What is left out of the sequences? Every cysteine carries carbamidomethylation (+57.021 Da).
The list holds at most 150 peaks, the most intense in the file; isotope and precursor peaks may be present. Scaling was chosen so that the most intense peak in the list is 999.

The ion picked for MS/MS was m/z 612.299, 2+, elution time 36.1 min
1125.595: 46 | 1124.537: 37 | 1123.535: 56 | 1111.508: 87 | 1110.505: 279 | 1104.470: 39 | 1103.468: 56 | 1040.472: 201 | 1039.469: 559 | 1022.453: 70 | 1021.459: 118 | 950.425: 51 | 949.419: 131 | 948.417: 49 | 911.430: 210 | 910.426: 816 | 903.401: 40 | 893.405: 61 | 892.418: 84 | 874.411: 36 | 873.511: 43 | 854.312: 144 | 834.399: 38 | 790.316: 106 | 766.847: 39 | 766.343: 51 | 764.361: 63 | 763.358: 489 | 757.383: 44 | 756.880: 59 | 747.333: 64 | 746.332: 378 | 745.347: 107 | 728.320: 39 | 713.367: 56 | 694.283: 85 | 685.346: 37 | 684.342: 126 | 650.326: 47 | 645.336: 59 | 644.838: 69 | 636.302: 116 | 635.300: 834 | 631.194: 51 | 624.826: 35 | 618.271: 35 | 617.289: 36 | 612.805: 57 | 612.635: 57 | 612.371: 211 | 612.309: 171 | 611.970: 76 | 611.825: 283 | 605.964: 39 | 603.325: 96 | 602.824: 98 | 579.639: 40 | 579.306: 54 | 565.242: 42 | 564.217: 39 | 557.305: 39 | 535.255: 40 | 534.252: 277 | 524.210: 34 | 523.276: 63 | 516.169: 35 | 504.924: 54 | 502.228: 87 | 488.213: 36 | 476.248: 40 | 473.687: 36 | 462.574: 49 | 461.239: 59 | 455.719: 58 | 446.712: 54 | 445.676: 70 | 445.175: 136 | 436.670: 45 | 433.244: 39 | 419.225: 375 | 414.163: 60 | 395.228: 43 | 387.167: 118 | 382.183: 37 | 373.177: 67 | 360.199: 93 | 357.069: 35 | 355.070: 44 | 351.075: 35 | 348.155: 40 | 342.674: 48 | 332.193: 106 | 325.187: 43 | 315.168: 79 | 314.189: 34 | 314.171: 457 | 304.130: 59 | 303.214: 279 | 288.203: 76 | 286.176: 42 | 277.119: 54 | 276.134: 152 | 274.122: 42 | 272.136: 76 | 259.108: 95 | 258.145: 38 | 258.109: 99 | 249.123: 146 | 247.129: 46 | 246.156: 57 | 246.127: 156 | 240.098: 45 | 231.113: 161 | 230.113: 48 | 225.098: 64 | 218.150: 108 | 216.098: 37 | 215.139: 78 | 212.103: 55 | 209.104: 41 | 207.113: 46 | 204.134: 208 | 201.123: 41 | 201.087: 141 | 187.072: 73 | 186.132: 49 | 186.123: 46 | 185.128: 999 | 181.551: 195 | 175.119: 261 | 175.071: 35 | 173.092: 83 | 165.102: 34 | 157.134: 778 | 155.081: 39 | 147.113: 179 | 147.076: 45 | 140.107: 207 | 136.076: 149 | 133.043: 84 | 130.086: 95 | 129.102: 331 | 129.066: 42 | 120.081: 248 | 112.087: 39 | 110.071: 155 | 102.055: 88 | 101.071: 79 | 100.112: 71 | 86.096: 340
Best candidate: LAEFQTDSQGK (secure)
Modifications: none
Formula: C52H82N14O20
Monoisotopic mass: 1222.5830 Da
Bonds covered: 10 of 10
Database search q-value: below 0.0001
From protein: Dipeptidyl peptidase 9 (DPP9, Q86TI2)
Taxon: Homo sapiens
Neutral mass: 1222.583 Da
Marked peaks:
147.113: y1
204.134: y2
332.193: y3
419.225: y4
534.252: y5
635.300: y6
763.358: y7
382.183: y7++
910.426: y8
455.719: y8++
1039.469: y9
1110.505: y10
185.128: b2
314.171: b3
461.239: b4
129.102: y1-H2O
130.086: y1-NH3
186.123: y2-H2O
315.168: y3-NH3
617.289: y6-H2O
618.271: y6-NH3
745.347: y7-H2O
746.332: y7-NH3
373.177: y7-H2O++
893.405: y8-NH3
446.712: y8-H2O++
1021.459: y9-H2O
157.134: a2
286.176: a3
433.244: a4
173.092: AE-CO internal
201.087: AE internal
212.103: QT-H2O internal
216.098: SQ internal
230.113: QT internal
249.123: EF-CO internal
259.108: EF-H2O internal
276.134: FQ internal
277.119: EF internal
348.155: AEF internal
86.096: imm. L/I
101.071: imm. Q
102.055: imm. E
120.081: imm. F
186.132: b2 13C
535.255: y5 13C
636.302: y6 13C
747.333: y7-NH3 13C
764.361: y7 13C
911.430: y8 13C
1040.472: y9 13C
1111.508: y10 13C
Apparently also in the isolation window: EGALCEENM[Oxidation]R, charge 2, m/z 612.75; its peaks: y1 175.119, b2 187.072, b3 258.109, y4 565.242, y5 694.283, y6 854.312

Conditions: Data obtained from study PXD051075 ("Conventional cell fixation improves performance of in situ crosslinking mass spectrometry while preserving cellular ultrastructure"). Species listed for the study: Escherichia coli and Homo sapiens. Recorded for this sample: strain: A549; material: cells; treatment: no fixation; dose: 1 mM labeling reagent; time: 30 min labeling; medium: Ham's F-12K with 10% FBS. Digestion protease: trypsin. Instrument used: Orbitrap Eclipse. Fragmentation used: HCD.